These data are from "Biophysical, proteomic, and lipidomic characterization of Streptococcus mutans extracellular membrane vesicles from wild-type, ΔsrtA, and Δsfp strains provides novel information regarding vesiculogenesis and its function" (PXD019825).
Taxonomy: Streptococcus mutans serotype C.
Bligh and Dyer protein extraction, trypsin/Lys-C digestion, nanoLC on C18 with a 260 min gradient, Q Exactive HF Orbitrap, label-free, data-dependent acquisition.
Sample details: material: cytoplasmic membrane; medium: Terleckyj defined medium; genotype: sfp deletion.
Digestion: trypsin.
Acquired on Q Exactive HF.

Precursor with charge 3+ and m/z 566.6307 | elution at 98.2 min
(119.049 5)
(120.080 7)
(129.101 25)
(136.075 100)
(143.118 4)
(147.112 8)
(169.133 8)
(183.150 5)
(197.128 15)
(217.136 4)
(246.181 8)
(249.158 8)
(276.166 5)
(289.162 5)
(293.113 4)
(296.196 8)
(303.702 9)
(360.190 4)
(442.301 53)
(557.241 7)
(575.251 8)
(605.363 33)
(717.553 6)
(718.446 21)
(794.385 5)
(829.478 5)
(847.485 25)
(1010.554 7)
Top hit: LGMASDLYEIYPVVK - 0.99
Modified residues: none
Formula: C79H124N16O23S
Precursor mass error: -2.5 ppm
Share of listed intensity explained: 85%
Neutral mass: 1696.870 Da
Labelled peaks: y1-H2O at 129.101 | immonium Y at 136.075 | a2 at 143.118 | y1 at 147.112 | PV-CO internal at 169.133 | PV internal at 197.128 | y2 at 246.181 | YE internal at 293.113 | PVV internal at 296.196 | YPV internal at 360.190 | y4 at 442.301 | b6-H2O at 557.241 | b6 at 575.251 | y5 at 605.363 | y6 at 718.446 | y7-H2O at 829.478 | y7 at 847.485 | y8 at 1010.554